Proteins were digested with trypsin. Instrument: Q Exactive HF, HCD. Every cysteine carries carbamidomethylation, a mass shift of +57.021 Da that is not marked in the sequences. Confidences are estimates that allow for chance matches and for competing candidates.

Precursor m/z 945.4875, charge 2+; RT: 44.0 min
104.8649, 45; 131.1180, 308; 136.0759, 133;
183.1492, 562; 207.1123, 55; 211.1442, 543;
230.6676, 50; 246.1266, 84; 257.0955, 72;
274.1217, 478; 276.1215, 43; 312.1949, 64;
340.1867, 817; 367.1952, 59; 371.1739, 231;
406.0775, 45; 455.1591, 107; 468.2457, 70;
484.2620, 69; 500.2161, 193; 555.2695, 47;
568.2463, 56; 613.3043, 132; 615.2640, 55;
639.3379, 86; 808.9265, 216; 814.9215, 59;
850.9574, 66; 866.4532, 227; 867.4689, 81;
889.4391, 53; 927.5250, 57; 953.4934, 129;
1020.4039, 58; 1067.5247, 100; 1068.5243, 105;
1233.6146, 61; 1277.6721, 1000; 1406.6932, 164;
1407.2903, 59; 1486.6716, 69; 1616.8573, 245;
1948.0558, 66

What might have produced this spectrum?
ICPLEPLNSPTLSTGYK
Posterior probability: 99%

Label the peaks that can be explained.
367.1952 → y3
468.2457 → y4
555.2695 → y5
866.4532 → y8
953.4934 → y9
1067.5247 → y10
1277.6721 → y12
639.3379 → y12(2+)
1406.6932 → y13
1616.8573 → y15
808.9265 → y15(2+)
274.1217 → b2
371.1739 → b3
484.2620 → b4
613.3043 → b5
246.1266 → a2
183.1492 → internal PL-CO
211.1442 → internal PL
340.1867 → internal PLE
500.2161 → internal CPLE
136.0759 → imm Y
1068.5243 → y10+i

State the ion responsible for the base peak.
That peak, m/z 1277.6721, is y12: the last 12 residues (PLNSPTLSTGYK), charge 1+.

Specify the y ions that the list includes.
y3, y4, y5, y8, y9, y10, y12, y13 and y15.